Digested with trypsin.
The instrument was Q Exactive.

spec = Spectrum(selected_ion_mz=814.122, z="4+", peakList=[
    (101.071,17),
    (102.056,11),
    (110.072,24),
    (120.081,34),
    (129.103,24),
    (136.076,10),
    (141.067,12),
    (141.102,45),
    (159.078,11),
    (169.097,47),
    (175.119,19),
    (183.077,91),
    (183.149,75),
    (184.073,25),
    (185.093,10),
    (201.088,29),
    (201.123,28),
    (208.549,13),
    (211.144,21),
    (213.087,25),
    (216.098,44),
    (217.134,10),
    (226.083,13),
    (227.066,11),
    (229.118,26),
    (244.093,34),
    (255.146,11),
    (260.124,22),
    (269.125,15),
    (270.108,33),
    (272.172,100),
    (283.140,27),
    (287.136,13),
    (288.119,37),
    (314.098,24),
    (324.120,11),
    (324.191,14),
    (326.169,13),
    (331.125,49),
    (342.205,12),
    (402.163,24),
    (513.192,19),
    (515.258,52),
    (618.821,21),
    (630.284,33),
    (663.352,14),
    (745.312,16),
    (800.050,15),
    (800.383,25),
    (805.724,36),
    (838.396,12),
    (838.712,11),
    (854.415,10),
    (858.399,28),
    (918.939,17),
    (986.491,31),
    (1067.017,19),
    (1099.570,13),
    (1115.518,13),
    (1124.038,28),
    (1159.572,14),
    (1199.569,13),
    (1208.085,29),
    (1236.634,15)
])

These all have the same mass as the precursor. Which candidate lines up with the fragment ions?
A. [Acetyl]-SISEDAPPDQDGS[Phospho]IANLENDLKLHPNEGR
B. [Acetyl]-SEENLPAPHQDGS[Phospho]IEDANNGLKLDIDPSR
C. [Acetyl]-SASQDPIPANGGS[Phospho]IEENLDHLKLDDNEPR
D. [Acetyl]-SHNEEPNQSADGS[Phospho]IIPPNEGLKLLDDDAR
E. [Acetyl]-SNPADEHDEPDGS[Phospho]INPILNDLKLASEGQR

Select C ([Acetyl]-SASQDPIPANGGS[Phospho]IEENLDHLKLDDNEPR). In terms of matched b and y ions, the counts are 1 for A, 1 for B, 15 for C, 1 for D and 2 for E.

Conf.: very high
Labelled peaks:
  175.12 y1+
  272.17 y2+
  515.26 y4+
  630.28 y5+
  745.31 y6+
  858.40 y7+
  986.49 y8+
  1099.57 y9+
  1236.63 y10+
  618.82 y10++
  854.42 y14++
  918.94 y15++
  201.09 b2+
  288.12 b3+
  838.40 b8+
  255.15 y2-NH3+
  1067.02 y19-H3PO4++
  1124.04 y20-H3PO4++
  1208.09 y22-H3PO4++
  183.08 b2-H2O+
  270.11 b3-H2O+
  513.19 b5-H2O+
  102.06 a1+
  260.12 a3+
  141.07 int AS-H2O
  141.10 int PA-CO
  159.08 int AS
  169.10 int PA
  183.15 int PI-CO
  185.09 int DP-CO
  201.12 int LD-CO
  211.14 int PI
  213.09 int DP
  216.10 int SQ
  229.12 int LD
  244.09 int QD
  269.13 int ASQ-H2O
  283.14 int PAN
  287.14 int ASQ
  326.17 int DPI
  331.13 int SQD
  402.16 int ASQD
  101.07 Q immonium
  110.07 H immonium